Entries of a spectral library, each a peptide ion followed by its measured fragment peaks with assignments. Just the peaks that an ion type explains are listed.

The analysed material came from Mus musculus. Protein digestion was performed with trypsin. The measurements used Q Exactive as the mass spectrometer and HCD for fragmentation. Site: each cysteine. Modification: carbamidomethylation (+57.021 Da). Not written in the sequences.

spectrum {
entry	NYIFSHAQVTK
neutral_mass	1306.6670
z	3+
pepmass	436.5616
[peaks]
{120.08, 32%} (immonium F), {129.10, 32%} (y1-H2O),
{130.09, 17%} (y1-NH3), {136.08, 75%} (immonium Y),
{147.11, 24%} (y1), {173.13, 33%} (int. VT-CO),
{201.12, 7%} (int. VT), {225.10, 15%} (int. SH),
{248.16, 21%} (y2), {250.12, 91%} (a2),
{278.11, 7%} (b2), {342.19, 60%} (y6^2),
{385.71, 55%} (y7^2), {450.24, 7%} (y8-H2O^2),
{459.24, 100%} (y8^2), {475.28, 13%} (y4),
{515.79, 24%} (y9^2), {546.33, 51%} (y5),
{683.38, 27%} (y6), {770.42, 46%} (y7),
{917.49, 23%} (y8)
}
Confidence: 0.99